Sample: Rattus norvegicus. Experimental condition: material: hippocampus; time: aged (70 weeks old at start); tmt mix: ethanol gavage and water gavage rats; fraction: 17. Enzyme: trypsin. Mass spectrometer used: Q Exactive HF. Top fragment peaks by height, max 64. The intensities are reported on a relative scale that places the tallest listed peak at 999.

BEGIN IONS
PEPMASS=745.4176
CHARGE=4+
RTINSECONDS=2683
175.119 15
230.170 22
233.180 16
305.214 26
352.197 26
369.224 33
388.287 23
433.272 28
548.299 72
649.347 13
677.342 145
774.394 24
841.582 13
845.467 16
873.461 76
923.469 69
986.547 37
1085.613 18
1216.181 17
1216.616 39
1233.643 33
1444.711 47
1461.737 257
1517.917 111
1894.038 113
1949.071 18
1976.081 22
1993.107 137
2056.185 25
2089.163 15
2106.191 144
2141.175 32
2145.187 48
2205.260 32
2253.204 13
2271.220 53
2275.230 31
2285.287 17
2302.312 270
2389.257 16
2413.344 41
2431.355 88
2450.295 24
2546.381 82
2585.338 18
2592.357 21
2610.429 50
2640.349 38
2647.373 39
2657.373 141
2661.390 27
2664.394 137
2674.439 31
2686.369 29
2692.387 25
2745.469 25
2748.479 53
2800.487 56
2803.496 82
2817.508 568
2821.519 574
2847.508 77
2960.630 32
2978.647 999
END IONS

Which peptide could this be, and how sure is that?
(+304.21)-QDEPVIVK(+304.21)PMPGRPNTQNPPR
ID confidence: 0.99

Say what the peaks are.
175.119 y1; 305.214 intact tag; 352.197 y3-NH3; 369.224 y3; 433.272 b1; 548.299 b2; 649.347 a3; 677.342 b3; 774.394 b4; 841.582 PVIVK(+304.21) internal; 845.467 a5; 873.461 b5; 923.469 y8; 986.547 b6; 1085.613 b7; 1216.181 y19^2; 1216.616 y11-NH3; 1233.643 y11; 1444.711 y13-NH3; 1461.737 y13; 1517.917 b8; 1894.038 y14; 1976.081 y15-NH3; 1993.107 y15; 2056.185 b13; 2089.163 y16-NH3; 2106.191 y16; 2205.260 y17; 2285.287 y18-NH3; 2302.312 y18; 2413.344 y19-H2O; 2431.355 y19; 2546.381 y20; 2610.429 b18; 2978.647 precursor